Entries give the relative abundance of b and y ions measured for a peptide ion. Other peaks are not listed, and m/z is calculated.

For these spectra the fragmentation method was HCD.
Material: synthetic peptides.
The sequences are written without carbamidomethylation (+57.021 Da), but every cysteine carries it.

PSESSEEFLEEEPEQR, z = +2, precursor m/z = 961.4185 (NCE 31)
175.1190 12 y1
185.0921 22 b2
303.1775 27 y2
314.1347 27 b3
401.1667 27 b4
432.2201 3 y3
488.1987 8 b5
529.2729 100 y4
617.2413 14 b6
658.3155 36 y5
746.2839 24 b7
787.3581 48 y6
893.3523 20 b8
916.4007 85 y7
1006.4364 11 b9
1029.4847 76 y8
1135.4790 9 b10
1176.5531 68 y9
1264.5216 3 b11
1305.5957 34 y10
1393.5642 3 b12
1434.6383 14 y11
1521.6704 10 y12
1608.7024 11 y13
1824.7770 3 y15

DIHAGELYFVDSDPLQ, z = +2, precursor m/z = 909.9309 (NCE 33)
147.0764 43 y1
229.1183 3 b2
260.1605 16 y2
357.2133 100 y3
366.1772 45 b3
437.2143 32 b4
450.2165 6 b8(2+)
472.2402 5 y4
494.2358 15 b5
523.7507 17 b9(2+)
573.2849 7 b10(2+)
623.2784 57 b6
630.7984 4 b11(2+)
674.2991 4 y6
731.8279 2 b13(2+)
736.3624 68 b7
773.3676 1 y7
780.3542 5 b14(2+)
836.8963 1 b15(2+)
899.4258 73 b8
920.4360 1 y8
1046.4941 57 b9
1145.5626 28 b10
1260.5895 13 b11
1347.6216 5 b12
1462.6486 21 b13

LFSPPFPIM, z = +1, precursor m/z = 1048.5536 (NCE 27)
348.1918 1 b3
360.1952 13 y3
507.2636 2 y4
542.2973 3 b5
604.3163 8 y5
689.3657 15 b6
701.3691 100 y6
788.4011 12 y7
899.5026 4 b8

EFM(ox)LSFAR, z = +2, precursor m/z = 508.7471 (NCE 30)
175.1190 10 y1
246.1561 13 y2
277.1183 5 b2
370.6916 8 y6(2+)
393.2245 31 y3
424.1537 7 b3
444.2258 4 y7(2+)
480.2565 100 y4
593.3406 77 y5
740.3760 23 y6

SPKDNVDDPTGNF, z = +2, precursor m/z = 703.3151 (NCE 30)
166.0863 21 y1
185.0921 9 b2
280.1292 26 y2
313.1870 11 b3
337.1506 11 y3
428.2140 9 b4
436.1932 11 b8(2+)
438.1983 6 y4
484.7196 11 b9(2+)
535.2511 66 y5
542.2569 10 b5
563.7542 11 b11(2+)
620.7756 12 b12(2+)
641.3253 37 b6
650.2780 9 y6
659.7991 2 y12(2+)
756.3522 31 b7
765.3050 2 y7
871.3792 100 b8
968.4319 3 b9
1069.4796 20 b10
1126.5011 17 b11
1221.5382 2 y11
1240.5441 6 b12

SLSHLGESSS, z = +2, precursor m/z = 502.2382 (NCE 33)
106.0499 100 y1
193.0819 64 y2
201.1234 35 b2
362.6848 11 b7(2+)
425.2143 75 b4
538.2984 67 b5
595.3198 33 b6
724.3624 98 b7
803.3530 54 y8
811.3945 57 b8

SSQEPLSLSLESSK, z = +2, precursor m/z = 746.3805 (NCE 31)
147.1128 2 y1
175.0713 4 b2
234.1448 2 y2
303.1299 8 b3
321.1768 7 y3
432.1725 14 b4
450.2195 5 y4
530.7979 11 y10(2+)
563.3035 5 y5
650.3356 23 y6
763.4196 10 y7
850.4517 21 y8
963.5357 7 y9
1060.5885 100 y10
1189.6311 13 y11